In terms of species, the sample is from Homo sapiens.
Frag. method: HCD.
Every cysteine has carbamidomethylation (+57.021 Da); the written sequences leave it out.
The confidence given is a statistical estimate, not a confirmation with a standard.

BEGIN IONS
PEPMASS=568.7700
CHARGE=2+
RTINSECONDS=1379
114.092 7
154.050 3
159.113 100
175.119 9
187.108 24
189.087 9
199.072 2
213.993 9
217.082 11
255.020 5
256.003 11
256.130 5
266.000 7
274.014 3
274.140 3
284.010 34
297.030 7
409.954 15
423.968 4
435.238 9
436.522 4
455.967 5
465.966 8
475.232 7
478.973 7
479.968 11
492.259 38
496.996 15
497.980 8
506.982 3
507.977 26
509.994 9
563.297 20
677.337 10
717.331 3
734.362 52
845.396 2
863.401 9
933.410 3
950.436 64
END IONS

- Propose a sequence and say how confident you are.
  SVSEGNAGPYR [secure, 99%]

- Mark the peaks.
  159.11: a2, 175.12: y1, 187.11: b2, 189.09: int SE-CO, 199.07: int SE-H2O, 217.08: int SE, 256.13: b3-H2O, 274.14: b3, 435.24: y3, 475.23: y4-NH3, 492.26: y4, 563.30: y5, 677.34: y6, 717.33: y7-NH3, 734.36: y7, 845.40: y8-H2O, 863.40: y8, 933.41: y9-NH3, 950.44: y9

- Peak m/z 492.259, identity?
  The ion y4 gives the peak at m/z 492.259; it corresponds to the last 4 residues (GPYR), charge 1+.

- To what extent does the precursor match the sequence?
  Error -0.3 ppm vs. calculated m/z 568.7702.

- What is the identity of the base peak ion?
  m/z 159.113 is due to a2, that is, the first 2 residues (SV), charge 1+, minus CO.

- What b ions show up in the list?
  b2 and b3.